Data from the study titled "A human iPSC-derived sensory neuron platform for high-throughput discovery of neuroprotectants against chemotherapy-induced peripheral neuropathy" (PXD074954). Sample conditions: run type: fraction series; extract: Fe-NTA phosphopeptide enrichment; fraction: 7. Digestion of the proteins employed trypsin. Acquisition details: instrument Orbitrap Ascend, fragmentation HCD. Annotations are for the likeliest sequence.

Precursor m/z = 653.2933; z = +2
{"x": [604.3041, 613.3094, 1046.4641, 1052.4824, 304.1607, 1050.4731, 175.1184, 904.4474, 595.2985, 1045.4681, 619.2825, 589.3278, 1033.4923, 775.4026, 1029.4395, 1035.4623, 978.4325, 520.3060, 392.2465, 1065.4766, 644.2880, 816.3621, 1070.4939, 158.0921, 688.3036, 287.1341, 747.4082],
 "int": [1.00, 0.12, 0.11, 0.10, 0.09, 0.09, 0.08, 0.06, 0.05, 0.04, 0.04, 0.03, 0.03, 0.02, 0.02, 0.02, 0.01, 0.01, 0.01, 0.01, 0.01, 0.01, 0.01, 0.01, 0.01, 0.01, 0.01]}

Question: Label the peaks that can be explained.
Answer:
175.1184  y1 +R
304.1607  y2 +E
619.2825  y4 +WE
392.2465  b1 +[TMTpro]-S
520.3060  b2 +Q
158.0921  y1-NH3
287.1341  y2-NH3
688.3036  y5-H3PO4
816.3621  y6-H3PO4
589.3278  b3-H3PO4
775.4026  b4-H3PO4
904.4474  b5-H3PO4
1033.4923  b6-H3PO4
604.3041  p-H3PO4^2
644.2880  p-H2O^2

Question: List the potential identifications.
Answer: [TMTpro]-SQS[Phospho]WEER
Confidence: 99%